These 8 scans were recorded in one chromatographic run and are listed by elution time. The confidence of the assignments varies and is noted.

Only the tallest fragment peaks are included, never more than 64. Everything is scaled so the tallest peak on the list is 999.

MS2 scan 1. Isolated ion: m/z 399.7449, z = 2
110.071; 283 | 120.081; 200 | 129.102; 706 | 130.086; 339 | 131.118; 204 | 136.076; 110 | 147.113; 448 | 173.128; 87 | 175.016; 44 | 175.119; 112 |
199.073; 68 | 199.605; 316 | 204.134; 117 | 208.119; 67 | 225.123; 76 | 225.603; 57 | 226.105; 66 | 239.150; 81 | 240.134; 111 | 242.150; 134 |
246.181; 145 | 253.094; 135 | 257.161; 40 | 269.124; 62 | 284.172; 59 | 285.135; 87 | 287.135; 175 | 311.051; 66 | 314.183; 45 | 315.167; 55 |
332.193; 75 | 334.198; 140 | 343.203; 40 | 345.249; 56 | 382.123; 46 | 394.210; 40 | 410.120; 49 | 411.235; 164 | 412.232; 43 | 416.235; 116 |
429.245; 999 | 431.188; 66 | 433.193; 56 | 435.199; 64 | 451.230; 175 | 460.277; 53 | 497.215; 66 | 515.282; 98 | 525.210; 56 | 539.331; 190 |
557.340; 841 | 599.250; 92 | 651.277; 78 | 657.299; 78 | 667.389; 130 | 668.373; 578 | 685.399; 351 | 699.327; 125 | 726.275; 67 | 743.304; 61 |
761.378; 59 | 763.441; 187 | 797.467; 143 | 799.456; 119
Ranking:
#1 IQKPQGK [0.99]
Calculated monoisotopic mass: 797.4759 Da
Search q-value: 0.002
Assigned peaks: 129.102 y1-H2O; 130.086 y1-NH3; 147.113 y1; 204.134 y2; 225.123 b2-NH3; 242.150 b2; 257.161 internal QK; 314.183 y3-H2O; 315.167 y3-NH3; 332.193 y3; 343.203 y6(2+); 411.235 y4-H2O; 429.245 y4; 557.340 y5; 668.373 y6-NH3; 685.399 y6

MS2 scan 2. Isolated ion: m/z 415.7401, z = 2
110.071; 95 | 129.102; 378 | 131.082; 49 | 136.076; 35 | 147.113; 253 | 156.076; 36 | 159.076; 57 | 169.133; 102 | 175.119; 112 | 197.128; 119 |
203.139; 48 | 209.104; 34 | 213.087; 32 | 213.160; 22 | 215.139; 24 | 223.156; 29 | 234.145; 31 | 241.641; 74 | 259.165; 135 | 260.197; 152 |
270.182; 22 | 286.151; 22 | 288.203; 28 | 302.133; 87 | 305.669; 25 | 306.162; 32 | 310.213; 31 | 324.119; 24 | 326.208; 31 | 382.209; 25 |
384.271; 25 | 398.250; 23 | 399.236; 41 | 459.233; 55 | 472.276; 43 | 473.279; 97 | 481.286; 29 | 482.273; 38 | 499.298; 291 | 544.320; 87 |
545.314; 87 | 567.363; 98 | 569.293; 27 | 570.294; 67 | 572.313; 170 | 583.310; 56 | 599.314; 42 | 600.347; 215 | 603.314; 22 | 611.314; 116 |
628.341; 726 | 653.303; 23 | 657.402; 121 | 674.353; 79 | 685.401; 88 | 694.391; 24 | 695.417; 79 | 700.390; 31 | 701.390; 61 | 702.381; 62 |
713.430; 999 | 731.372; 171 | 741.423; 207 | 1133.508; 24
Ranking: no confident match

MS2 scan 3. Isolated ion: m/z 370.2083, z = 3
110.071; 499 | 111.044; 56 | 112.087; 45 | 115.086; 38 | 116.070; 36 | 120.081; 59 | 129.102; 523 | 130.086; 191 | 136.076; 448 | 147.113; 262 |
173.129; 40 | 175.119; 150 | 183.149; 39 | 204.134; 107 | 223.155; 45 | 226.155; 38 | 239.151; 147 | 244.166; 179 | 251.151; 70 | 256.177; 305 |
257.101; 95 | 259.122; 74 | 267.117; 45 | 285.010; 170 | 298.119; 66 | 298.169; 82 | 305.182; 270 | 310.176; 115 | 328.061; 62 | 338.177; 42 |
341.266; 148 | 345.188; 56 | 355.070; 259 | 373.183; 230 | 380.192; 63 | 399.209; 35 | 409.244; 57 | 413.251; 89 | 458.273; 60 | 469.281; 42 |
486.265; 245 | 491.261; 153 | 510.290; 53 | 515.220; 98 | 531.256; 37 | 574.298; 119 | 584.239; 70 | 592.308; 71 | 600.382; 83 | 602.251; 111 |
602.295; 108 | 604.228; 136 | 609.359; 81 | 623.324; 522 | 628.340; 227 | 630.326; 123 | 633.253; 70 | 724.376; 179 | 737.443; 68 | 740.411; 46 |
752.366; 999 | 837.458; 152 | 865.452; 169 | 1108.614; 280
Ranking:
#1 RSEIHEIPK [0.90]
Calculated monoisotopic mass: 1107.6037 Da
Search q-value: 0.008
Assigned peaks: 110.071 imm H; 112.087 imm R-NH3; 129.102 y1-H2O; 130.086 y1-NH3; 147.113 y1; 226.155 y2-H2O; 244.166 y2; 345.188 a3; 373.183 b3; 380.192 internal EIH; 458.273 a4; 486.265 b4; 623.324 b5; 724.376 a6; 752.366 b6; 837.458 a7; 865.452 b7; 1108.614 precursor

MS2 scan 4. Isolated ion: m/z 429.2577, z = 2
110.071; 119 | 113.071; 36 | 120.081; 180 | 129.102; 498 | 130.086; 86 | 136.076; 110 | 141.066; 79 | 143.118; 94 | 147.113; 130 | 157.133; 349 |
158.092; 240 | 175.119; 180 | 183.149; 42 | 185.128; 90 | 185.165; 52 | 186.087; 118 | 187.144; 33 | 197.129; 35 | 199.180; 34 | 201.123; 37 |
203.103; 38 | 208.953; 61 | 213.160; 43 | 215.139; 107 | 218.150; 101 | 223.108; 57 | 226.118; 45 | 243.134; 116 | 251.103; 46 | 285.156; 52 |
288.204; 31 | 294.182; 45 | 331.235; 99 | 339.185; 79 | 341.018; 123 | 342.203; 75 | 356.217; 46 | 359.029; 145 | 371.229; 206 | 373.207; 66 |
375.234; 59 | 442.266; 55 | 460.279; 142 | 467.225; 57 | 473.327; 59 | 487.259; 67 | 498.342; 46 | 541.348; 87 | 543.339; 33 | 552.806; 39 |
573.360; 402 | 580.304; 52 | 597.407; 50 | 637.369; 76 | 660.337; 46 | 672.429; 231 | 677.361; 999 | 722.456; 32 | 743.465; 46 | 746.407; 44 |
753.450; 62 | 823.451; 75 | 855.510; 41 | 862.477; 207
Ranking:
#1 NAVIELAK [0.99]
Calculated monoisotopic mass: 856.5018 Da
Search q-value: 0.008
Assigned peaks: 129.102 y1-H2O; 130.086 y1-NH3; 147.113 y1; 158.092 a2; 186.087 b2; 201.123 y2-NH3; 218.150 y2; 285.156 b3; 331.235 y3; 342.203 internal VIE; 356.217 internal IEL; 442.266 y4-H2O; 460.279 y4; 573.360 y5; 672.429 y6; 743.465 y7

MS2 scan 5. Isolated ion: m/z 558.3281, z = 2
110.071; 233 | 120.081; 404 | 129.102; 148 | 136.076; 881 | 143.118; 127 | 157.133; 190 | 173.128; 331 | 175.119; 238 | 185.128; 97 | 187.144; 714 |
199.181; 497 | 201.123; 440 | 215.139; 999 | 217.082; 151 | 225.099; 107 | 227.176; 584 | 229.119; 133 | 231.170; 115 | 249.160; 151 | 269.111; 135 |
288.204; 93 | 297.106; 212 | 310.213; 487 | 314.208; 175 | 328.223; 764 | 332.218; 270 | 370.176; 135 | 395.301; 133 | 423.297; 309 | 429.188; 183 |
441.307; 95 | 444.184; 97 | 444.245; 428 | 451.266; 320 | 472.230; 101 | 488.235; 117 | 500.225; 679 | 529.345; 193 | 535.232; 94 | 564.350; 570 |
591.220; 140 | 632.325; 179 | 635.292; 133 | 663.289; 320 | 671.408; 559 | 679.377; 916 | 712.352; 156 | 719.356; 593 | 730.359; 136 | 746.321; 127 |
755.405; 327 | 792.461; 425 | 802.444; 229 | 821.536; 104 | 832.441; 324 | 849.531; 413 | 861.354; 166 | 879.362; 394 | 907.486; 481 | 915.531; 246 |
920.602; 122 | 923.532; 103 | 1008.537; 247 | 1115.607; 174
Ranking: no peptide assigned
Seems to contain ions of: HSGFAYTDLDLYLR, 3+, precursor 557.61. Ions: 175.119 y1; 225.099 b2; 288.204 y2; 429.188 b4; 451.266 y3; 500.225 b5; 564.350 y4; 663.289 b6; 679.377 y5; 792.461 y6; 879.362 b8; 907.486 y7; 1008.537 y8

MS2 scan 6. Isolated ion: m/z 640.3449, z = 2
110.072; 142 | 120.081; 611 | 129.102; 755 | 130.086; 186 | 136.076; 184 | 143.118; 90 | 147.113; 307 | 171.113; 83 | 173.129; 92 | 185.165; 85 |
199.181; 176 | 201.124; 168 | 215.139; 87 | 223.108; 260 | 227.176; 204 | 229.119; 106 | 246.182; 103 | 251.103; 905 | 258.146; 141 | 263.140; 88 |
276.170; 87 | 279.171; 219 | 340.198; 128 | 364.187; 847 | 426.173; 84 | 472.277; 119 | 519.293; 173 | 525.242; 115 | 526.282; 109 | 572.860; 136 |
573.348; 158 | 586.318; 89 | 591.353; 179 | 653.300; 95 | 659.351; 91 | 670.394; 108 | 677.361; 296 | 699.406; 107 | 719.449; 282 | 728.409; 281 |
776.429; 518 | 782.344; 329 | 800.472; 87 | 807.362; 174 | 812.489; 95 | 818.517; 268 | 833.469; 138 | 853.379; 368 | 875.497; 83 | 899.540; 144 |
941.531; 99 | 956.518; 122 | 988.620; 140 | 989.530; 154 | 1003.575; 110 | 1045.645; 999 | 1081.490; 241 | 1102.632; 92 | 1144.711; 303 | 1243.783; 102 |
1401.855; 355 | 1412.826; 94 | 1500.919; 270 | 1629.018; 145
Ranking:
#1 FEGIYPVLWR [0.60]
Assigned peaks: 120.081 imm F; 136.076 imm Y; 573.348 y4; 670.394 y5; 833.469 y6; 1003.575 y8
Looks chimeric with: GSFKVSAVVGGLVKTIMVK, 3+, precursor 640.72. Ions: 147.113 y1; 246.182 y2; 519.293 b5; 591.353 y5; 677.361 b7; 719.449 y6; 776.429 b8; 818.517 y7; 875.497 b9; 988.620 y9; 1045.645 y10; 1102.632 b12; 1144.711 y11; 1243.783 y12; 1401.855 y14; 1500.919 y15; 1629.018 y16

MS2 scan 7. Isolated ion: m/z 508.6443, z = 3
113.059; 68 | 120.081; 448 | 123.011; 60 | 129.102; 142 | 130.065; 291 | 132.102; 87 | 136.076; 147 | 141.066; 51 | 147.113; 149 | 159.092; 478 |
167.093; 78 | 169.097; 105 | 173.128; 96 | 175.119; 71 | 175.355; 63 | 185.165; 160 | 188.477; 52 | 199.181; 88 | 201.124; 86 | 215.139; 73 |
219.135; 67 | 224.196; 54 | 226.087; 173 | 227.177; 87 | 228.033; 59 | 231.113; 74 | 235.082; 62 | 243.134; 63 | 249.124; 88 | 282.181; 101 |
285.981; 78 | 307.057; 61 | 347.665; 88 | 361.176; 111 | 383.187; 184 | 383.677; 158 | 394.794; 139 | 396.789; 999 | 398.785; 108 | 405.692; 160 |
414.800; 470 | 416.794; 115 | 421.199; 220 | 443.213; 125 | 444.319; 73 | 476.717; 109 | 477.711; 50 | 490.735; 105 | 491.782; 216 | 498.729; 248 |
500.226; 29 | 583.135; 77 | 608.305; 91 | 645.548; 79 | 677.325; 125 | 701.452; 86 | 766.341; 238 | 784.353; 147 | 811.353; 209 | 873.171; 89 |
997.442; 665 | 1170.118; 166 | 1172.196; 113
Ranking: not identified

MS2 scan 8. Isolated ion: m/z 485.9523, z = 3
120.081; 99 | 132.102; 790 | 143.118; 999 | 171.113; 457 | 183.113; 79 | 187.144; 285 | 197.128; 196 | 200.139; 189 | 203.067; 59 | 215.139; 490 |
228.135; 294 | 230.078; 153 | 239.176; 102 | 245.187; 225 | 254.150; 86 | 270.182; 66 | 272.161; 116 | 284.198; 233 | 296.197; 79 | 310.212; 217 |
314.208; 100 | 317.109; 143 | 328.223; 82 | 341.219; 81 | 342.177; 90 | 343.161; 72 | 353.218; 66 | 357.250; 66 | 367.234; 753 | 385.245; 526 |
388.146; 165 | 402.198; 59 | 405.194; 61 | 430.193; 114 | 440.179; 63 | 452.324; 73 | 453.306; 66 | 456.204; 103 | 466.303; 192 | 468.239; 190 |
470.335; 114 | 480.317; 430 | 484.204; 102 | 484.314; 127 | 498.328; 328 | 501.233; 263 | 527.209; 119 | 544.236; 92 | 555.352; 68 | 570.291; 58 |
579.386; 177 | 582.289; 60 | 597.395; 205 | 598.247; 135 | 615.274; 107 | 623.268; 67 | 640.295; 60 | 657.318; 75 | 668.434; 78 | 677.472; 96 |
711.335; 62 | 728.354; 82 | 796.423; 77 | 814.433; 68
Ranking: no confident match

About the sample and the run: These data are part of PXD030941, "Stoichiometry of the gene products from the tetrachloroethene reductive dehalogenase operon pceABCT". Cleaved with trypsin. The instrument in this experiment was Orbitrap Exploris 480.